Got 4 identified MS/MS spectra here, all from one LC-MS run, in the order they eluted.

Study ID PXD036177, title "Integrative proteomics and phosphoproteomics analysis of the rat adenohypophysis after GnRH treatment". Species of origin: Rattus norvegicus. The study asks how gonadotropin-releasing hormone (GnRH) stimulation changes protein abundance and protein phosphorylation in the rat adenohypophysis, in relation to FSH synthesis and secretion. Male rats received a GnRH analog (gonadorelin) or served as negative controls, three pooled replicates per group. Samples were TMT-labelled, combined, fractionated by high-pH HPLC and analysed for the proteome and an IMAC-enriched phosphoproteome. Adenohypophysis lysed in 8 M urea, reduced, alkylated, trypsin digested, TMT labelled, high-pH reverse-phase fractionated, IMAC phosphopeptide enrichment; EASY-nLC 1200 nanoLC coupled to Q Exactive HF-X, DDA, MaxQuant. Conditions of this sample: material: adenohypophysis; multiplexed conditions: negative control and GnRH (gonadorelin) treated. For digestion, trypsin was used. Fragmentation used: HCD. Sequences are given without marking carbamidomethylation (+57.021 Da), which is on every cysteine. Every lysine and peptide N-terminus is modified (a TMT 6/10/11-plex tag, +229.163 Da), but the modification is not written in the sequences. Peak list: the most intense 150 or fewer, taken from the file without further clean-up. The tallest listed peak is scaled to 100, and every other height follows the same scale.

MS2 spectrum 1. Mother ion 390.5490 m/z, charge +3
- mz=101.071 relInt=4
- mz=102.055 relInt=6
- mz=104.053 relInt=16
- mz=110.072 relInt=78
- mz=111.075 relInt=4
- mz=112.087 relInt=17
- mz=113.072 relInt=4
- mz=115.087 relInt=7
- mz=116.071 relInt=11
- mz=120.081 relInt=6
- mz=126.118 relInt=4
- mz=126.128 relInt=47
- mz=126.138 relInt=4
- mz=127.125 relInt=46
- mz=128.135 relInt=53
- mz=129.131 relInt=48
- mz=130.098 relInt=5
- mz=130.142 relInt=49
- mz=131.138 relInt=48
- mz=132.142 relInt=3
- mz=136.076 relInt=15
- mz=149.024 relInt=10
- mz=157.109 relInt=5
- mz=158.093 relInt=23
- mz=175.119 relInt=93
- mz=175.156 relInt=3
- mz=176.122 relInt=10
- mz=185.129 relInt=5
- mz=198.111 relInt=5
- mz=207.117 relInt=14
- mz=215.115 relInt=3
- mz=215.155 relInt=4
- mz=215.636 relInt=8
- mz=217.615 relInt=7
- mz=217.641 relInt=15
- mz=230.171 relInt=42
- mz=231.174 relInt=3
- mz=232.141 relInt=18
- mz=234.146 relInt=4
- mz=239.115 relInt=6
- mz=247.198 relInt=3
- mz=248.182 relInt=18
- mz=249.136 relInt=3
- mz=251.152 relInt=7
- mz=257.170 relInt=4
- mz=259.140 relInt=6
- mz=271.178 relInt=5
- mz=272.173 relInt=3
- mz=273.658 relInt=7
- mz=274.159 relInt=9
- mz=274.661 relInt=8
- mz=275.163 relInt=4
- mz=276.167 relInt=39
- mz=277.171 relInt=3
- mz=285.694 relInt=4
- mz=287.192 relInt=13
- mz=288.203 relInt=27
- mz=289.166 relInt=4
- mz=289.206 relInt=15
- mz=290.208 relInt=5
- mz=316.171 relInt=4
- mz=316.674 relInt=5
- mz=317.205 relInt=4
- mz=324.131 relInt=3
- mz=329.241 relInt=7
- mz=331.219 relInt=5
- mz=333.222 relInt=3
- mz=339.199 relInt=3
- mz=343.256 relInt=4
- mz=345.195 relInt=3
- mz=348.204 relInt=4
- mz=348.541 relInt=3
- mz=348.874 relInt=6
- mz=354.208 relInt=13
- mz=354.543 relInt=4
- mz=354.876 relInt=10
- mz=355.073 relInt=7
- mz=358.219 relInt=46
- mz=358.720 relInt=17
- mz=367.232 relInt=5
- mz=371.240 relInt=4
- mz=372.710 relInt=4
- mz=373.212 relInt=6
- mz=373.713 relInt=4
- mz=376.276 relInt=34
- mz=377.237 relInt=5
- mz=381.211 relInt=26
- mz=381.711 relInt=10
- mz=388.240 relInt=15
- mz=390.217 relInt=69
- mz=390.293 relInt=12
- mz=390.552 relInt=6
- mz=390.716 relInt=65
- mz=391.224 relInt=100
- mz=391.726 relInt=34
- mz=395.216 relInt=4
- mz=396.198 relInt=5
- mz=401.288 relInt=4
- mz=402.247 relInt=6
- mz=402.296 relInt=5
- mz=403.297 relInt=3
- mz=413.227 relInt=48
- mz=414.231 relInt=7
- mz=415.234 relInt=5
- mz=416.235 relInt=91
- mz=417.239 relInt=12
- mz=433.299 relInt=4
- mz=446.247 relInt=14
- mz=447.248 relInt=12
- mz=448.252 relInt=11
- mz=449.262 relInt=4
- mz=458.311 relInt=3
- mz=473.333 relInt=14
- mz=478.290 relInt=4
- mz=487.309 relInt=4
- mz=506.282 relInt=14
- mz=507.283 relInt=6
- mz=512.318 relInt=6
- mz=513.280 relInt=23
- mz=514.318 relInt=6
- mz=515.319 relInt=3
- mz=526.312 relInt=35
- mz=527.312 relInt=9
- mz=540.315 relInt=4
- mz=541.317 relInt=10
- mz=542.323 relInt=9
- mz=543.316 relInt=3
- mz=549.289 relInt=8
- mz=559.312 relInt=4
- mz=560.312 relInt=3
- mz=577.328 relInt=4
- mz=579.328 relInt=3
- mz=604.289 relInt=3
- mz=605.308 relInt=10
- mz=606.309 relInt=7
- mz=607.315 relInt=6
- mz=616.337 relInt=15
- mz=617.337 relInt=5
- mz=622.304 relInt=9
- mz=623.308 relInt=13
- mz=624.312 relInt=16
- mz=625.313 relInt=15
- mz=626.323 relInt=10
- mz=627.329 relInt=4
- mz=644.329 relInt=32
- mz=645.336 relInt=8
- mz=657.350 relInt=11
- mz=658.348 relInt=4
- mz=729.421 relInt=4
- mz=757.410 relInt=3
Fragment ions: y1 +R (175.119); y2 +T (276.167); y3 +H (413.227); y3++ (207.117); y4 +L (526.312); y5 +M (657.350); b1 +G (287.192); b2 +E (416.235); b4 +PM (644.329); b5 +L (757.410); y1-H2O (157.109); y1-NH3 (158.093); y2-NH3 (259.140); y3-H2O (395.216); y3-NH3 (396.198); y3-H2O++ (198.111); a2 (388.240); a4 (616.337); a5 (729.421); internal-HT (239.115); internal-LH (251.152); immonium E (102.055); immonium M (104.053); immonium H (110.072); immonium R-NH3 (112.087); whole tag (230.171); reporter (126.118); reporter (126.128); reporter (127.125); reporter (128.135); reporter (129.131); reporter (130.142); reporter (131.138); immonium H M+1 (111.075); reporter M+1 (132.142); y1 M+1 (176.122); whole tag M+1 (231.174); y2 M+1 (277.171); y3 M+1 (414.231); b2 M+1 (417.239); y4 M+1 (527.312); a4 M+1 (617.337); b4 M+1 (645.336); y5 M+1 (658.348)
Candidates:
  GEPMLHTR: 0.99
Mass error: +2.2 ppm
Intensity explained: 48%
Cleavages seen: 7 of 7
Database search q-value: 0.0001
Source protein: RNA polymerase II subunit A C-terminal domain phosphatase (Ctdp1, A0A0G2K0J7)
Order taken from the database: none

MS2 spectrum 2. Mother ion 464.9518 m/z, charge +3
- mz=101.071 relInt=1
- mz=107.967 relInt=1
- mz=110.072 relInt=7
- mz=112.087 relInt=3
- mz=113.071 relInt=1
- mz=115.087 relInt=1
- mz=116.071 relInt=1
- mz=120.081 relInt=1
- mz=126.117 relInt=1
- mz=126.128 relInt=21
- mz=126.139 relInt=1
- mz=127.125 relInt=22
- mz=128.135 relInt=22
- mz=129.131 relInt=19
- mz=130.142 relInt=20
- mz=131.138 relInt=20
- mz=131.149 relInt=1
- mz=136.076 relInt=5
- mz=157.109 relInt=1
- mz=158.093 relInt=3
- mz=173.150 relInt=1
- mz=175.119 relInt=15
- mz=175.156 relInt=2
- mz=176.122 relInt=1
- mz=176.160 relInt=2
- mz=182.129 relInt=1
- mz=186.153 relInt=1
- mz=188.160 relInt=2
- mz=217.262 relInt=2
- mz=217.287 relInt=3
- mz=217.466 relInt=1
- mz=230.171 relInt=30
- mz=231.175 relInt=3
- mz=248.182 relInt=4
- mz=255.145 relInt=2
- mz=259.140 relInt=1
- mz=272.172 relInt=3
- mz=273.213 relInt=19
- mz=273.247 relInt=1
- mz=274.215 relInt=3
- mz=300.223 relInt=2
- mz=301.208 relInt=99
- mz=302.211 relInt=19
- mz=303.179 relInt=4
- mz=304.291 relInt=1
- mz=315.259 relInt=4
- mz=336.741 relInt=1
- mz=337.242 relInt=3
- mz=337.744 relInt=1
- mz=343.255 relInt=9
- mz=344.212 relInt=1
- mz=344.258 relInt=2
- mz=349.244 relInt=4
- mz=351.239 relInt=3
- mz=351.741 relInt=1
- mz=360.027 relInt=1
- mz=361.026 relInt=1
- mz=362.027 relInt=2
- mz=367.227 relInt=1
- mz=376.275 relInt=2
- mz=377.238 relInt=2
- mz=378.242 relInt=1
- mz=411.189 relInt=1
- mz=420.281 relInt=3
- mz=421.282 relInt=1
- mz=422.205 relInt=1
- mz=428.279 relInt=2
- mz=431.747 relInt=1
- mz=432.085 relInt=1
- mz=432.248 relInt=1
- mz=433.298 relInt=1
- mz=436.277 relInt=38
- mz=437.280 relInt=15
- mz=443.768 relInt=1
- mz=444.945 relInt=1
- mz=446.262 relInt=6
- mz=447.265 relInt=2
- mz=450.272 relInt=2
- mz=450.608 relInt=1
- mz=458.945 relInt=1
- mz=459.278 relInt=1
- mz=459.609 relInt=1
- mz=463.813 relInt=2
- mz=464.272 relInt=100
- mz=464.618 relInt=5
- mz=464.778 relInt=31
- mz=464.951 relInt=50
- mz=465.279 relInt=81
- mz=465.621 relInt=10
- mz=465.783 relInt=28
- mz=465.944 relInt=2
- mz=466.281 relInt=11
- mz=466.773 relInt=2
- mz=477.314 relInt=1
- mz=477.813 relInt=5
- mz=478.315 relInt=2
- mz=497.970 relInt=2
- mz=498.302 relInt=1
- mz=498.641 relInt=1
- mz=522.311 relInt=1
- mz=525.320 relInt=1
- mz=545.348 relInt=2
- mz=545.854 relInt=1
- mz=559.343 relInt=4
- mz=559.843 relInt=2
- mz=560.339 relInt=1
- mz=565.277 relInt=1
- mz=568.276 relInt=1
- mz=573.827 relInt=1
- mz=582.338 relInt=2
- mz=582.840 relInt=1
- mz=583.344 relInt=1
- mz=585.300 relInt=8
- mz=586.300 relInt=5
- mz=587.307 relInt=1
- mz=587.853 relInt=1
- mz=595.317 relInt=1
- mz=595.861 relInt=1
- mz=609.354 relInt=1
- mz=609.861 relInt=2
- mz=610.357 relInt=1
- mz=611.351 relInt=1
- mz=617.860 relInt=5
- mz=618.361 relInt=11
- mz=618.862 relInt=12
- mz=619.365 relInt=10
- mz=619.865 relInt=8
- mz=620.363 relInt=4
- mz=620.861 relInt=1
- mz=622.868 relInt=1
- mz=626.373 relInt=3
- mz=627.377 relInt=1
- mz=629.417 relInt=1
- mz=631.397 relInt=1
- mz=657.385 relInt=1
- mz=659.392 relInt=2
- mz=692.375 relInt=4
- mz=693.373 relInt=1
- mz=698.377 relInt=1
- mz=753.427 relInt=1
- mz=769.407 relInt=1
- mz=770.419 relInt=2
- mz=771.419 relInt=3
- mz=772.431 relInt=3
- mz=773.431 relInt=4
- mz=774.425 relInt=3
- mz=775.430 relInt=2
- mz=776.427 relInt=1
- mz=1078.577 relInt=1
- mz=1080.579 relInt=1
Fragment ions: y1 +R (175.119); y5 (595.317); y6 +P (692.375); y7++ +K (525.320); b1 +N (344.212); b2++ +K (351.239); b4++ +PG (428.279); b5++ +V (477.813); b6++ +Y (559.343); b7++ +T (609.861); y1-H2O (157.109); y1-NH3 (158.093); y2-NH3 (259.140); y3-NH3 (422.205); parent-H2O+++ (458.945); parent+++ (464.951); immonium R-NH3 (112.087); immonium Y (136.076); whole tag (230.171); reporter (126.117); reporter (126.128); reporter (127.125); reporter (128.135); reporter (129.131); reporter (130.142); reporter (131.138); reporter (131.149); y1 M+1 (176.122); whole tag M+1 (231.175); b2++ M+1 (351.741); parent-H2O+++ M+1 (459.278); parent-H2O+++ M+2 (459.609); b5++ M+1 (478.315); b6++ M+1 (559.843); b7++ M+1 (610.357); y6 M+1 (693.373)
Candidates:
  NKPGVYTR: 0.90
Mass error: +3.2 ppm
Intensity explained: 29%
Cleavages seen: 7 of 7
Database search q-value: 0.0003
Order taken from the database: none

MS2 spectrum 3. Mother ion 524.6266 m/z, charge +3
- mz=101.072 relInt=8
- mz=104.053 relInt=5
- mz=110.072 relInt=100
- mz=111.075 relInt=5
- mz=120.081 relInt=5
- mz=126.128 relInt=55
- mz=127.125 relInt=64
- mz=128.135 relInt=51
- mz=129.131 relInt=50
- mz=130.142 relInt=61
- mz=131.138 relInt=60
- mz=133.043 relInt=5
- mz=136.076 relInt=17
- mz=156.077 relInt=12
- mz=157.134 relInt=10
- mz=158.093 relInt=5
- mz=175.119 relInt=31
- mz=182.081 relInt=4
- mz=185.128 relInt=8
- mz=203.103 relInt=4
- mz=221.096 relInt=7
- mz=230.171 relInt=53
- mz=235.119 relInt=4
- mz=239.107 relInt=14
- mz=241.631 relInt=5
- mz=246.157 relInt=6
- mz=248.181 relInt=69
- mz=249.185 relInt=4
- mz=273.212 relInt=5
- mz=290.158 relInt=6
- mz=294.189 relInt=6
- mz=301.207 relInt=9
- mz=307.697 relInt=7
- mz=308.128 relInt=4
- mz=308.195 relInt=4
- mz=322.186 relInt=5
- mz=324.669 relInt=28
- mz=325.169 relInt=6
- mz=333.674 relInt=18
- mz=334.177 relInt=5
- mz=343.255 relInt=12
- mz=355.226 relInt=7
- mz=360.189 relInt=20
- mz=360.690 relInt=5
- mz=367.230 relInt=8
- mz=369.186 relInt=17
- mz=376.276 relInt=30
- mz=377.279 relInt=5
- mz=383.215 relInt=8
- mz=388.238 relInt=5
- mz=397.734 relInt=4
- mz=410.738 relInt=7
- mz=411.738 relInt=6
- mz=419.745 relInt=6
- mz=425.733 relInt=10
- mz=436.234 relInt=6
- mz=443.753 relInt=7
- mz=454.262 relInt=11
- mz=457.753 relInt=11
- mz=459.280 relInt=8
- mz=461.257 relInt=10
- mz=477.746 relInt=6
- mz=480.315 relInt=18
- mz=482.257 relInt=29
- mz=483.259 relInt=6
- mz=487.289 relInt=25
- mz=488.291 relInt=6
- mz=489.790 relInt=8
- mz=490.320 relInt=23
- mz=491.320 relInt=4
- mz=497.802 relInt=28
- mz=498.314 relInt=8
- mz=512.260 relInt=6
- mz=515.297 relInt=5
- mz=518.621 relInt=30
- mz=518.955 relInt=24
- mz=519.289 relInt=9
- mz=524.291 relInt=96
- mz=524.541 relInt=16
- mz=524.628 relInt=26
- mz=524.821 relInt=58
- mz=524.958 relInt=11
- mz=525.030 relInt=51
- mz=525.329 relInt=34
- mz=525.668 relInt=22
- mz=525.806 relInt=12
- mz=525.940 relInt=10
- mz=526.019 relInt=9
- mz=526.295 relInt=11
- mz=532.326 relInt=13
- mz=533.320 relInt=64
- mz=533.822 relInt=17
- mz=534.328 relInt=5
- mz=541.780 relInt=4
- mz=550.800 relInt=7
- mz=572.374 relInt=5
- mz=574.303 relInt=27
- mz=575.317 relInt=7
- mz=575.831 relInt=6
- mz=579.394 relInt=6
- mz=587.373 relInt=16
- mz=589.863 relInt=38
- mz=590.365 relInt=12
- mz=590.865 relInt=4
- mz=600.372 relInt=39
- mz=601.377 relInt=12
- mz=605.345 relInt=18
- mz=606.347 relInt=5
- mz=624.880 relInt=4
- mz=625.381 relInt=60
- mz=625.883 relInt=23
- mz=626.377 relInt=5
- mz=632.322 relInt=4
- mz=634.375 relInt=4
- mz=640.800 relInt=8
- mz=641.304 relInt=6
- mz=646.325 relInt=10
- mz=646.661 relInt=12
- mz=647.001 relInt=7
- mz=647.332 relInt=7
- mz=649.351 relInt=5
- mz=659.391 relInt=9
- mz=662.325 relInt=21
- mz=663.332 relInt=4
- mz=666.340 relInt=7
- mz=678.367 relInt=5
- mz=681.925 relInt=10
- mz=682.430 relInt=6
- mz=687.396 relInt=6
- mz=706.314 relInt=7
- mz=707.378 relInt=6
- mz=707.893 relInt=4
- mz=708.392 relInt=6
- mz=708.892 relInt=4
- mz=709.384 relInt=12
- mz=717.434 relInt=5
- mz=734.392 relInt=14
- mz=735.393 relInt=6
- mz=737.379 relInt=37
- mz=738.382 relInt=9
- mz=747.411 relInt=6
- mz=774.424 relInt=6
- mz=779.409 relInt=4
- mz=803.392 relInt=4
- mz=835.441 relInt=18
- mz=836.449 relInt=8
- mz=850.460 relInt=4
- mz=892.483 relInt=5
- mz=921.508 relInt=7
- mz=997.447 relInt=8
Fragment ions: y1 +K (376.276); y2 +N (490.320); y3 +D (605.345); y4 +E (734.392); y5 +T (835.441); b1 +A (301.207); b2 +W (487.289); b3 +I (600.372); b5++ +HT (419.745); b7++ +ED (541.780); y6-H2O++ (477.746); b5-H2O++ (410.738); a1 (273.212); a3 (572.374); parent-H2O+++ (518.621); parent+++ (524.628); immonium H (110.072); whole tag (230.171); reporter (126.128); reporter (127.125); reporter (128.135); reporter (129.131); reporter (130.142); reporter (131.138); immonium H M+1 (111.075); y1 M+1 (377.279); b2 M+1 (488.291); y2 M+1 (491.320); parent-H2O+++ M+1 (518.955); parent-H2O+++ M+2 (519.289); parent+++ M+1 (524.958); b3 M+1 (601.377); y3 M+1 (606.347); y4 M+1 (735.393); y5 M+1 (836.449)
Candidates:
  AWIHTEDNK: 0.99
Mass error: +4.5 ppm
Intensity explained: 37%
Cleavages seen: 8 of 8
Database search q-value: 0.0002
Source protein: Nuclear transcription factor Y subunit gamma (Nfyc, Q62725)
Order taken from the database: none

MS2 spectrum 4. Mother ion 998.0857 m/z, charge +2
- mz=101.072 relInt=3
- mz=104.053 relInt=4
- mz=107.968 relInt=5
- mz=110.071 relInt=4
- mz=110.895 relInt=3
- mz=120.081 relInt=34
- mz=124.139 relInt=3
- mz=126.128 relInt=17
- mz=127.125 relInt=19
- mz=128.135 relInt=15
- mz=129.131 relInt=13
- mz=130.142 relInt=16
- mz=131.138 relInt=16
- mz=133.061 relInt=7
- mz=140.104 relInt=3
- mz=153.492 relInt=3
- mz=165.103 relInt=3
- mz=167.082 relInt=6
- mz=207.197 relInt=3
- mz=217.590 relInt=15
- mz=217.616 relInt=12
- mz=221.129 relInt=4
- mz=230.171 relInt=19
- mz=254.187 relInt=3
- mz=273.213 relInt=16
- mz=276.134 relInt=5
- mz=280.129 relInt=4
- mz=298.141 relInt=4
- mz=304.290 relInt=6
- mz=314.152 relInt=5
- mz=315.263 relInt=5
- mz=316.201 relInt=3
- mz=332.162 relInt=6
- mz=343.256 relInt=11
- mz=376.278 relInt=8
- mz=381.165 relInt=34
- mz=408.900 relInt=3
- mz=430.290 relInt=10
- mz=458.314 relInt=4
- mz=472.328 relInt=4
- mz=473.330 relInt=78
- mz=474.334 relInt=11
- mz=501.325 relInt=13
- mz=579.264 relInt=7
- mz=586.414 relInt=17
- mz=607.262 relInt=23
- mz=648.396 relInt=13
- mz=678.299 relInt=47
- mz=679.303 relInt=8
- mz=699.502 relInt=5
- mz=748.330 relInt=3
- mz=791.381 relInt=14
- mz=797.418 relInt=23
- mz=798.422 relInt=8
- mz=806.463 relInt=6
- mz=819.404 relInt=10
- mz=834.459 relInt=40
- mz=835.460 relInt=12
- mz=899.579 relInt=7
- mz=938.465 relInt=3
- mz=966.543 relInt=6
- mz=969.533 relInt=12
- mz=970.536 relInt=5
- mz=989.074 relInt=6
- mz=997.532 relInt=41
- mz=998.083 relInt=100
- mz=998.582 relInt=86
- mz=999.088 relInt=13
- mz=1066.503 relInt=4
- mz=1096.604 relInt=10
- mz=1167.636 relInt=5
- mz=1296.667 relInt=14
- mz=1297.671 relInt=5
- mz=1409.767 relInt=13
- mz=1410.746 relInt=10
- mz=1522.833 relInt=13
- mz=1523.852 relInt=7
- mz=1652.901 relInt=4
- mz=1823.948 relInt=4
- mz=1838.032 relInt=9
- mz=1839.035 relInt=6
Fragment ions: y1 +K (376.278); y2 +P (473.330); y3 +L (586.414); y4 +I (699.502); y6 +AE (899.579); y13 (1652.901); b1 +L (343.256); b2 +S (430.290); b3 +A (501.325); b4 +F (648.396); b6 +GE (834.459); b8 +YV (1096.604); b9 +A (1167.636); b10 +E (1296.667); b11 +I (1409.767); b12 +L (1522.833); a1 (315.263); a6 (806.463); parent-H2O++ (989.074); parent++ (998.083); internal-AFG (276.134); immonium F (120.081); whole tag (230.171); reporter (126.128); reporter (127.125); reporter (128.135); reporter (129.131); reporter (130.142); reporter (131.138); y2 M+1 (474.334); b6 M+1 (835.460); parent++ M+1 (998.582); parent++ M+2 (999.088); b10 M+1 (1297.671)
Candidates:
  LSAFGEYVAEILPK: 0.99
Mass error: +3.7 ppm
Intensity explained: 61%
Cleavages seen: 11 of 13
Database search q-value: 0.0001
Order taken from the database: G5-E6, Y7-V8